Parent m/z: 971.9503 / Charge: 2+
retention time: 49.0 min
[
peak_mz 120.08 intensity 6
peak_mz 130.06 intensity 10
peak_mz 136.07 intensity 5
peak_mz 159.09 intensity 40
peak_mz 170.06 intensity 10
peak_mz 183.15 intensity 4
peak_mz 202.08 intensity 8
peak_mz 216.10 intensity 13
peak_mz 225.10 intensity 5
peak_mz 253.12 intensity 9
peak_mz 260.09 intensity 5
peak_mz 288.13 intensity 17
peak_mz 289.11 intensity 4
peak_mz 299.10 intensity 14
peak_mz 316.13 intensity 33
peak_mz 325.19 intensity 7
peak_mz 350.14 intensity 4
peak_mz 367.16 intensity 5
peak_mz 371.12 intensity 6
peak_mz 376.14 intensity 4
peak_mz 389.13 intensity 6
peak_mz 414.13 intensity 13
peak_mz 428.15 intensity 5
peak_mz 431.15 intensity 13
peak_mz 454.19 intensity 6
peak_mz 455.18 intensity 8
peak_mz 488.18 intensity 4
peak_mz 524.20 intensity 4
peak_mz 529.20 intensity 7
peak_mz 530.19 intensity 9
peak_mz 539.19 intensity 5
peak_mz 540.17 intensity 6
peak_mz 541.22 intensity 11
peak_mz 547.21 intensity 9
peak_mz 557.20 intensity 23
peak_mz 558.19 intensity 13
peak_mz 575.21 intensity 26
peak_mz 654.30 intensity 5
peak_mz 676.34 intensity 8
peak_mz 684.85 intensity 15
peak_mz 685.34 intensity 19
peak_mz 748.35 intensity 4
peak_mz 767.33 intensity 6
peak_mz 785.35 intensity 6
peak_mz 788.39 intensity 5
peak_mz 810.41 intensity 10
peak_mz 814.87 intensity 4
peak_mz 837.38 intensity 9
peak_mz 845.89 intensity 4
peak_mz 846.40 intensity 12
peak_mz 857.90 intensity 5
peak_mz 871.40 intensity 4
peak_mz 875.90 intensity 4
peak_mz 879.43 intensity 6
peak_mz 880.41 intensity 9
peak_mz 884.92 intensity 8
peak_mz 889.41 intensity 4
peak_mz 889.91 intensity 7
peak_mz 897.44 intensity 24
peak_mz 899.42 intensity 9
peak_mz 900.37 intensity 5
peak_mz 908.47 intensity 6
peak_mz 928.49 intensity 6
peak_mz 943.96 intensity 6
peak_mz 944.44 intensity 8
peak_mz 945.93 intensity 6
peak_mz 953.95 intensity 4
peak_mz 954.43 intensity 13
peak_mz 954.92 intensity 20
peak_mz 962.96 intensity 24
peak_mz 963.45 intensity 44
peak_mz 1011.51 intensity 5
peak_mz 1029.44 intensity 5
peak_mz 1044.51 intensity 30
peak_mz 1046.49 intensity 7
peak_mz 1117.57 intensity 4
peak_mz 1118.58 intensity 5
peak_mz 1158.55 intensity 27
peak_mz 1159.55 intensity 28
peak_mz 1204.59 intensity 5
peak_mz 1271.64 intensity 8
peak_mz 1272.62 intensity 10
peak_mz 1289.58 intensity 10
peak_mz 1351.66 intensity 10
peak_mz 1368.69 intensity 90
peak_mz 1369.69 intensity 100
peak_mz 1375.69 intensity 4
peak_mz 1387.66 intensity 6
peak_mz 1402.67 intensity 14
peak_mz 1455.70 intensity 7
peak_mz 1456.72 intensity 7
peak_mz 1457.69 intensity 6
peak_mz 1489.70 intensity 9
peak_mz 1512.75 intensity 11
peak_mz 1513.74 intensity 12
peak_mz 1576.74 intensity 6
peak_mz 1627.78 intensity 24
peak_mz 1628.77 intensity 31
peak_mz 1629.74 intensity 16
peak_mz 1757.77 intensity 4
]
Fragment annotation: 253.12 y2 +SF; 367.16 y3 +N; 454.19 y4 +S; 541.22 y5 +S; 654.30 y6 +I; 810.41 y7 +R; 897.44 y8 +S; 1044.51 y9 +F; 1158.55 y10 +N; 1271.64 y11 +L; 1368.69 y12 +P; 684.85 y12 2+; 1512.75 y14 +GS; 1627.78 y15 +D; 316.13 b2 +WE; 431.15 b3 +D; 488.18 b4 +G; 575.21 b5 +S; 785.35 b7 +PL; 1289.58 b11; 1402.67 b12 +I; 1489.70 b13 +S; 1576.74 b14 +S; 845.89 b15 2+ +N; 889.41 b16 2+ +S; 350.14 y3-NH3; 524.20 y5-NH3; 879.43 y8-H2O; 880.41 y8-NH3; 1351.66 y12-NH3; 676.34 y12-NH3 2+; 748.35 y14-NH3 2+; 557.20 b5-H2O; 767.33 b7-H2O; 1029.44 b9-NH3; 837.38 b15-NH3 2+; 288.13 a2; 547.21 a5; 962.96 p-H2O 2+; 963.45 p-NH3 2+; 202.08 SN internal; 260.09 DGS internal; 289.11 SSN internal; 325.19 PLN internal; 389.13 EDGS internal; 120.08 immonium F; 159.09 immonium W; 685.34 y12 2+ 13C; 1159.55 y10 13C; 1369.69 y12 13C; 1513.74 y14 13C; 1628.77 y15 13C
Suggested sequence: WEDGSPLNFSRISSNSF
Confidence: 99%
Modifications: none
Chemical formula: C86H123N23O29
Monoisotopic mass: 1941.8857 Da
Mass error: +0.2 ppm
Matched intensity: 70%
Bonds covered: 15 of 16
Residues whose order the peaks leave open: W1-E2

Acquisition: The sample: run type: standard. Peptide fragmentation: HCD. Origin: chemical peptide synthesis.